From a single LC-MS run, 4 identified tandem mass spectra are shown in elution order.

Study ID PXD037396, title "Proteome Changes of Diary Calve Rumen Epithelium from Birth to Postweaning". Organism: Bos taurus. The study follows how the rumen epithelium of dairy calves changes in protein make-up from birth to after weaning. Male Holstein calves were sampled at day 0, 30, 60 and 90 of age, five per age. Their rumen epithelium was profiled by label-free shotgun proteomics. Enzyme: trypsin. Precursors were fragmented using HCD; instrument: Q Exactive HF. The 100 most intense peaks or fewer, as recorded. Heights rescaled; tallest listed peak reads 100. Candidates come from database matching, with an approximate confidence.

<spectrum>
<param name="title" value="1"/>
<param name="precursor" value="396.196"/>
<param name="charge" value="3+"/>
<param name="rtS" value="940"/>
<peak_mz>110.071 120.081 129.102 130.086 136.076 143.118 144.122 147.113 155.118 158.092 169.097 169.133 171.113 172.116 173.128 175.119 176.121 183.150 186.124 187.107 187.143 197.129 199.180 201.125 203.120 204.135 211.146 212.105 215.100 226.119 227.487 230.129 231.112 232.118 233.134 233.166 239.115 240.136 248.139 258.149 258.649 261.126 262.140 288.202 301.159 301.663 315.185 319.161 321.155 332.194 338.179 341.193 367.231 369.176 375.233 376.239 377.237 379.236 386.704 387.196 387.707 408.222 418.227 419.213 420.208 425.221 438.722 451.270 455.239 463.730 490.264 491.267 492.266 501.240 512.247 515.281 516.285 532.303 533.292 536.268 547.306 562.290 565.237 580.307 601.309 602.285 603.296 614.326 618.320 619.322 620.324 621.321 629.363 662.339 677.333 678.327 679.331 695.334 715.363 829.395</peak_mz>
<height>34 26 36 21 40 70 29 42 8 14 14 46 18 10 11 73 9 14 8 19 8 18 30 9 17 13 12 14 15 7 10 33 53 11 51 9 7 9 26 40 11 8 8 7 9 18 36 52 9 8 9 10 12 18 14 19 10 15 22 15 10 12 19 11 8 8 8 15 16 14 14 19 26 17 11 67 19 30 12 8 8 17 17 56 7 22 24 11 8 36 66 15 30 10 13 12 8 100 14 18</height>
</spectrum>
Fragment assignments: 110.071 = immonium H; 129.102 = y1-H2O; 130.086 = y1-NH3; 147.113 = y1; 186.124 = y2-H2O; 187.107 = y2-NH3; 197.129 = b2-CH4SO; 204.135 = y2; 233.134 = a2; 261.126 = b2; 341.193 = y3; 408.222 = b4-CH4SO; 425.221 = y4-NH3; 463.730 = y8++; 715.363 = y6; 829.395 = y7
Candidate: M(+15.99)IPNLC(+57.02)THGK
P(correct): 0.90
Cleavages seen: 6 of 9; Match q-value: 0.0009; Measured neutral mass: 1185.566 Da; Order not shown by the fragments: M1-I2, L5-T7

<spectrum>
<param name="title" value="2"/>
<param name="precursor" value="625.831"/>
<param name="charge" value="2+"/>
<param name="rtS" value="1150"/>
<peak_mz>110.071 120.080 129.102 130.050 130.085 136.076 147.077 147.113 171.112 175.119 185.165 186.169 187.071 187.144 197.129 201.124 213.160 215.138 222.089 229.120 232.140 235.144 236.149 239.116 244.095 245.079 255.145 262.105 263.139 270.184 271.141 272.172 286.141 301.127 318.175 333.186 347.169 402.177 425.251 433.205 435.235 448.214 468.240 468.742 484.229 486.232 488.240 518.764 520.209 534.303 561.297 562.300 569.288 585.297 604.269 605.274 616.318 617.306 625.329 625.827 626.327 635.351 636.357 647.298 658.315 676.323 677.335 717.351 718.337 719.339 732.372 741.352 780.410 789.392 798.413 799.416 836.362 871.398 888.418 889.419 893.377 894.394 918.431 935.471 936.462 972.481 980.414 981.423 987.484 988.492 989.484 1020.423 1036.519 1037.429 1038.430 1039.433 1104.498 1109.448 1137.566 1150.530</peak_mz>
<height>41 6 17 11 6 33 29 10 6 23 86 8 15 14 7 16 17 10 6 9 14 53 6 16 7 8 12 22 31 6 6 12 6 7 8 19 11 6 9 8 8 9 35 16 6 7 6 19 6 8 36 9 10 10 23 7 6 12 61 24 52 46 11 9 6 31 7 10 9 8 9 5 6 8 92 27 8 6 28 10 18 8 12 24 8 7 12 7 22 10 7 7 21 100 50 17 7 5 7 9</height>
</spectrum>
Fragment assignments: 110.071 = immonium H; 136.076 = immonium Y; 175.119 = y1; 187.144 = a2; 197.129 = b2-H2O; 215.138 = b2; 255.145 = y2-NH3; 272.172 = y2; 402.177 = int. THY; 435.235 = y3; 468.240 = y7++; 468.742 = y7++ M+1; 518.764 = y8++; 534.303 = y4; 569.288 = y9++; 625.827 = precursor++; 635.351 = y5; 636.357 = y5 M+1; 717.351 = b6; 780.410 = y6-H2O; 798.413 = y6; 799.416 = y6 M+1; 935.471 = y7; 1036.519 = y8; 1137.566 = y9
Candidate: ITTHYTVYPR
P(correct): 0.99
Cleavages seen: 9 of 9; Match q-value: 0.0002; Measured neutral mass: 1249.647 Da; Order not shown by the fragments: none
Likely co-fragmented peptide: KQNDVFGEADQ, 2+, precursor 625.79. Ions: 147.077 = y1; 262.105 = y2; 486.232 = b4; 585.297 = b5; 732.372 = b6; 789.392 = b7; 918.431 = b8; 1104.498 = b10

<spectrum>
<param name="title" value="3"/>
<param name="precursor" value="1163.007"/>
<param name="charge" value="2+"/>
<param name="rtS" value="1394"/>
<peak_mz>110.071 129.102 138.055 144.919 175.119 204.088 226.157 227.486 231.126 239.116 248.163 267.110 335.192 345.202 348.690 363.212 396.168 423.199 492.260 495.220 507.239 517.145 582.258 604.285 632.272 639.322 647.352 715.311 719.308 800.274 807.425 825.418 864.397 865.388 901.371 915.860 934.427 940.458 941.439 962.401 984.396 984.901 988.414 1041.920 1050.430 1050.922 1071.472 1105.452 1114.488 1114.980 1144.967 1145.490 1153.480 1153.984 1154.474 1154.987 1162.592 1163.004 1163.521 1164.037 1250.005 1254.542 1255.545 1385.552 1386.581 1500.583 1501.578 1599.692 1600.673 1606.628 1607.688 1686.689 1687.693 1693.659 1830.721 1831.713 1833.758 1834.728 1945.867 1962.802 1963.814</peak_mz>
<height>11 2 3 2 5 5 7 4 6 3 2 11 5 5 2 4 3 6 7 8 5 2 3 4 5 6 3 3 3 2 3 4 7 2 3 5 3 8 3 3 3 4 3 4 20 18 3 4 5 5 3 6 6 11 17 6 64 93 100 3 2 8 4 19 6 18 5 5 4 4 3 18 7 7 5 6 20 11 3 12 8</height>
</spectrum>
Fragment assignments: 110.071 = immonium H; 175.119 = y1; 226.157 = b2; 239.116 = int. HE-CO; 267.110 = int. HE; 345.202 = b3-H2O; 363.212 = b3; 492.260 = b4; 639.322 = b5; 647.352 = y6; 807.425 = b7-H2O; 825.418 = b7; 864.397 = y8; 940.458 = b8; 1041.920 = y18-NH3++; 1050.430 = y18++; 1071.472 = b9; 1114.488 = y19++; 1114.980 = y19++ M+1; 1153.480 = y10; 1153.984 = precursor-H2O++; 1154.474 = precursor-NH3++; 1163.004 = precursor++; 1254.542 = y11; 1255.545 = y11 M+1; 1385.552 = y12; 1500.583 = y13; 1501.578 = y13 M+1; 1686.689 = y15; 1687.693 = y15 M+1; 1833.758 = y16; 1962.802 = y17; 1963.814 = y17 M+1
Candidate: PKHEFSVDMTC(+57.02)EGC(+57.02)SNAVTR
P(correct): 0.99
Cleavages seen: 12 of 19; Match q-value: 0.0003; Measured neutral mass: 2323.999 Da; Order not shown by the fragments: S6-V7, C11-E12, G13-C14, S15-T19

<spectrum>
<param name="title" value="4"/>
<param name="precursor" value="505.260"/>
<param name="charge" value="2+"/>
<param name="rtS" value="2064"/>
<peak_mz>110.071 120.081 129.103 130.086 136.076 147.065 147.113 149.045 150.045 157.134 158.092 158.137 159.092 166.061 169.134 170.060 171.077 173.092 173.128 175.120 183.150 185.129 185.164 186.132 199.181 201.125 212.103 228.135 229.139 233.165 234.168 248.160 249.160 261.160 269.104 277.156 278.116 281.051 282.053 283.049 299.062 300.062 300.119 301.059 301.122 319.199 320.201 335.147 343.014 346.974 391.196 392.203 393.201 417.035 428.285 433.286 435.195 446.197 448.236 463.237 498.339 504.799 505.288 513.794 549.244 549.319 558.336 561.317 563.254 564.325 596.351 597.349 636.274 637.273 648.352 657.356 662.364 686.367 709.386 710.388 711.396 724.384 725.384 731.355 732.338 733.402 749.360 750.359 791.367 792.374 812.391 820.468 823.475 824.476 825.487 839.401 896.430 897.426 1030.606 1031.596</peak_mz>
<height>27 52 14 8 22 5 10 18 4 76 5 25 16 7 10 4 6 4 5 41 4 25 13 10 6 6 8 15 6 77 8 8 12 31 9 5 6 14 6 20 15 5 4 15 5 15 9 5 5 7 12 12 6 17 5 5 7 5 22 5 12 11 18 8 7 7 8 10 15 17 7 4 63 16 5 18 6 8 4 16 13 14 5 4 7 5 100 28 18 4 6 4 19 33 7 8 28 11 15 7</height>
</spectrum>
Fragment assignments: 120.081 = immonium F; 158.092 = y1-NH3; 175.120 = y1; 233.165 = a2; 234.168 = a2 M+1; 261.160 = b2; 435.195 = y3; 549.244 = y4; 636.274 = y5; 637.273 = y5 M+1; 731.355 = y6-H2O; 732.338 = y6-NH3; 749.360 = y6; 750.359 = y6 M+1; 896.430 = y7; 897.426 = y7 M+1
Candidate: LFLSNMER
P(correct): 0.99
Cleavages seen: 6 of 7; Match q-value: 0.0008; Measured neutral mass: 1008.505 Da; Order not shown by the fragments: M6-E7